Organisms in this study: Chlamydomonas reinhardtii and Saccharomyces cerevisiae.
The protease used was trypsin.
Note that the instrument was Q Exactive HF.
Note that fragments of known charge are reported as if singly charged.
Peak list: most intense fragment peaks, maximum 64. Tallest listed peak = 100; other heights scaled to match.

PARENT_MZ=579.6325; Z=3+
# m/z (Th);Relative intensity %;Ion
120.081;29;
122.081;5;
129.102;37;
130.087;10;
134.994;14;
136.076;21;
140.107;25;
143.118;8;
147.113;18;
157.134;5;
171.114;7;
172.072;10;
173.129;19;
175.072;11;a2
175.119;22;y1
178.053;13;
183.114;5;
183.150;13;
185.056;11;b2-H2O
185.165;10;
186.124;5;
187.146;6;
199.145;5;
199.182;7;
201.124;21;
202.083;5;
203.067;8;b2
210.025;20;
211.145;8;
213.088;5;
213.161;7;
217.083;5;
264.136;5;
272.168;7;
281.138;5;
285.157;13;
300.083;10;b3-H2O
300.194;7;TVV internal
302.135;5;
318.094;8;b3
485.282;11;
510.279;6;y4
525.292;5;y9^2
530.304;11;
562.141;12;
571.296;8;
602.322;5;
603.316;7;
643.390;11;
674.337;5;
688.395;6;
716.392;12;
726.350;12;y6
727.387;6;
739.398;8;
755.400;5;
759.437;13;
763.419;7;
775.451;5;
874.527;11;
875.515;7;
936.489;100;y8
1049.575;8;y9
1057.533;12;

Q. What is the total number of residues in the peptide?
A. Its length is 16 residues.

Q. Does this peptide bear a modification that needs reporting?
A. No, none to report.

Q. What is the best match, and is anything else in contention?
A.
- DSDATVVLPLSEHTPR - 99%

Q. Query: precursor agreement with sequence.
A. Calc. m/z 579.6320, error +0.9 ppm.

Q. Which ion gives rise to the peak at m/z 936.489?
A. The ion y8 gives the peak at m/z 936.489; it corresponds to the last 8 residues (PLSEHTPR), charge 1+.